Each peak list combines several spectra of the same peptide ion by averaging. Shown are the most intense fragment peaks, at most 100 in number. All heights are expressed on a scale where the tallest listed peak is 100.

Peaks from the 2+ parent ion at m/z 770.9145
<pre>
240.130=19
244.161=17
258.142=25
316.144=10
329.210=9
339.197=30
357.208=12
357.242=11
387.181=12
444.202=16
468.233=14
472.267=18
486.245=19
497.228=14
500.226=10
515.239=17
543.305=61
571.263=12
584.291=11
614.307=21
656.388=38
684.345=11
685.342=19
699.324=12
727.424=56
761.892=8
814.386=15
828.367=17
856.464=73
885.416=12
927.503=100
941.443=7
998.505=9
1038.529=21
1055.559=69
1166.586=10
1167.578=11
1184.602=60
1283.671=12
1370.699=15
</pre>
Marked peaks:
* 927.503 = y9
* 856.464 = y8
* 1055.559 = y10
* 543.305 = y5
* 727.424 = y7
* 656.388 = y6
* 339.197 = b4-H2O
* 258.142 = b3
* 614.307 = b6
* 1038.529 = y10-NH3
* 685.342 = b7
* 486.245 = b5
* 240.130 = b3-H2O
* 472.267 = y4
* 244.161 = y2
* 444.202 = int(SVEQ)
* 814.386 = b8
* 1370.699 = y13
* 468.233 = b5-H2O
* 1283.671 = y12
* 357.208 = b4
* 885.416 = b9
* 357.242 = y3
* 584.291 = y11-NH3^2
* 316.144 = int(SVE)
* 329.210 = a4
* 998.505 = b10
* 761.892 = precursor-H2O^2
Likeliest peptide: AVSVEQAEAIADLPK - 0.99
Mods: none
Chemical formula: C67H113N17O24
Protein match: Bifunctional aspartokinase/homoserine dehydrogenase 1, chloroplastic (AKHSDH1, P49079)
Location: 76-90
Stretches of unproven order: A1-V2, P14-K15

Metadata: organism=Zea mays. Fragment ions were generated by CID.